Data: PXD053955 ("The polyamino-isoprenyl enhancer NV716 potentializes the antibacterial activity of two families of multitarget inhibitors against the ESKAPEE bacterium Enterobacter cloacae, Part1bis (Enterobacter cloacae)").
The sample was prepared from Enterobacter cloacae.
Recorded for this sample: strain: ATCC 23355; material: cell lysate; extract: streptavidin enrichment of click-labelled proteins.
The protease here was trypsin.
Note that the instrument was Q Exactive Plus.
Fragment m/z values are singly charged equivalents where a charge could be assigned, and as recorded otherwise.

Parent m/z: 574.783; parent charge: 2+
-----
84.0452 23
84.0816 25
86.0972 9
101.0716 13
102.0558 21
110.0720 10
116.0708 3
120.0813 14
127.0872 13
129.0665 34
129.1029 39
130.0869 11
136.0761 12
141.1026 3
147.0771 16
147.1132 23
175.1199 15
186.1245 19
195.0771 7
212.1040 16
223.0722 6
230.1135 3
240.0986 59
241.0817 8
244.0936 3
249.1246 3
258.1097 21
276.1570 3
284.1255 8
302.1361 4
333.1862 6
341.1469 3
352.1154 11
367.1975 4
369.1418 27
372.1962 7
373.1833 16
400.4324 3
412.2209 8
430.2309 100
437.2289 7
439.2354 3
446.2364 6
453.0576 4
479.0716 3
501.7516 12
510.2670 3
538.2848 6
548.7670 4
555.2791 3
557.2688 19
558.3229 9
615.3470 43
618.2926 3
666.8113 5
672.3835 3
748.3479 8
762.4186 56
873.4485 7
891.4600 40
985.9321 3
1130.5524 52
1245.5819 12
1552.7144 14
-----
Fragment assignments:
  147.1132 y1
  276.1570 y2
  430.2309 y4
  558.3229 y5
  615.3470 y6
  762.4186 y7
  891.4600 y8
  446.2364 y8 2+
  510.2670 y9 2+
  258.1097 b2
  129.1029 y1-H2O
  130.0869 y1-NH3
  412.2209 y4-H2O
  873.4485 y8-H2O
  437.2289 y8-H2O 2+
  501.7516 y9-NH3 2+
  240.0986 b2-H2O
  241.0817 b2-NH3
  369.1418 b3-H2O
  102.0558 a1
  230.1135 a2
  186.1245 internal GK
  284.1255 internal PGE
  84.0452 imm(E-H2O)
  84.0816 imm(K-NH3)
  101.0716 imm(Q)
  120.0813 imm(F)
Rank 1: EQEFGKPGEK (secure, 99%)
PTMs: none; Formula: C50H77N13O18; Theoretical neutral mass: 1147.5510 Da; Share of listed intensity explained: 64%; Protein's organism: Enterobacter cloacae; Order not shown by the fragments: P7-G8